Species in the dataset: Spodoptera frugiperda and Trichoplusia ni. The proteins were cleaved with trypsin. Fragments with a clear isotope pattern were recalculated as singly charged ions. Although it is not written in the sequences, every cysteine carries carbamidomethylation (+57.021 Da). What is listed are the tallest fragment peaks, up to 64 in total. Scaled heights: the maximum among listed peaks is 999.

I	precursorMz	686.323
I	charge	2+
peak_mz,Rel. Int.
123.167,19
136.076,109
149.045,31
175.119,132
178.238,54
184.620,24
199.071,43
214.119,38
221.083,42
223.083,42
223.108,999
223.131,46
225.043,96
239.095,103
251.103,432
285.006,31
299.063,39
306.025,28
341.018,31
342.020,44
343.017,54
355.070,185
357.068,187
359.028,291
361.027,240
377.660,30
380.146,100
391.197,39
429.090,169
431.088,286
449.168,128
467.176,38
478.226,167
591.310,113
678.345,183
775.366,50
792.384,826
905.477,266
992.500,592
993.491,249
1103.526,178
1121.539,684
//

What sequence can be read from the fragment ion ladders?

The neutral mass of the precursor (m/z 686.323, 2+) is 1370.631 Da.

The y series goes from the C-terminus, and its starting value is water plus a proton (19.018):
y1 175.119: +156.101 = R
y3 391.197: +216.078 = a mass that would fit D + T, or E + S
y4 478.226: +87.029 = S
y5 591.310: +113.084 = L/I
y6 678.345: +87.035 = S
y7 792.384: +114.039 = N
y8 905.477: +113.093 = L/I
y9 992.500: +87.023 = S
y10 1121.539: +129.039 = E
The whole peptide (MH+) lies 250.10 above the last y ion, matching a mass that would fit S + Y

The b ladder begins at 1.007 (a proton) and is read from the N-terminus:
b2 251.103: +250.096 = a mass that would fit S + Y
b3 380.146: +129.043 = E
b4 467.176: +87.030 = S

Putting the steps together: <250.096>ESLNSLS<216.078>R. This is not a full sequence. Mass does not tell L from I, so L stands for either.

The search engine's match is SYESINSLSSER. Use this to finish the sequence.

250.096 Da is SY, whose residues add up to 250.095.
216.078 Da is SE, whose residues add up to 216.075.
The whole peptide comes to 1370.631 Da, against 1370.631 measured.

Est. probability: 0.99
Fragment assignments: {"136.076": "imm. Y", "175.119": "y1", "223.108": "a2", "251.103": "b2", "380.146": "b3", "391.197": "y3", "449.168": "b4-H2O", "467.176": "b4", "478.226": "y4", "591.310": "y5", "678.345": "y6", "775.366": "y7-NH3", "792.384": "y7", "905.477": "y8", "992.500": "y9", "1103.526": "y10-H2O", "1121.539": "y10"}